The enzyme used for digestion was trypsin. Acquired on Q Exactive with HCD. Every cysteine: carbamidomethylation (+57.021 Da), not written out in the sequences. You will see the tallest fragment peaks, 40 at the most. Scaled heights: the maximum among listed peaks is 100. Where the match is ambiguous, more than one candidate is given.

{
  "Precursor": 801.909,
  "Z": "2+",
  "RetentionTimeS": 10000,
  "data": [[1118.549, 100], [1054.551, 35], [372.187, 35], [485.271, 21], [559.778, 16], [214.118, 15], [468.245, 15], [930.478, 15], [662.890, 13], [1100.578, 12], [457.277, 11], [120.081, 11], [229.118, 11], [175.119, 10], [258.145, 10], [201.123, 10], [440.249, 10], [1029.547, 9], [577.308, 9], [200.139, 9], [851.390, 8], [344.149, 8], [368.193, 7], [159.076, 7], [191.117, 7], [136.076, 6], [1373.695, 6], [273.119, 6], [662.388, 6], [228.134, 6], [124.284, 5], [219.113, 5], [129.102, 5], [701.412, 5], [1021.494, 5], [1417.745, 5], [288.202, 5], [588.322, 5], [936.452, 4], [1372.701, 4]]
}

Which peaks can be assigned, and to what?
175.119 y(1), 851.390 y(7), 1021.494 y(9), 1118.549 y(10), 559.778 y(10)++, 159.076 b(2), 258.145 b(3), 372.187 b(4), 485.271 b(5), 1054.551 y(10)-CH4SO, 468.245 b(5)-NH3, 457.277 a(5), 200.139 internal NI-CO, 201.123 internal LS, 214.118 internal VN, 228.134 internal NI

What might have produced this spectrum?
SAVNIPGLSAEIM(ox)ER
Est. probability: 0.99
Likely also present: VESGQAVNDLNWLR, charge 2, m/z 800.91; its peaks: 229.118 b(2), 288.202 y(2), 588.322 y(4), 701.412 y(5), 930.478 y(7), 1029.547 y(8), 1100.578 y(9), 1372.701 y(12)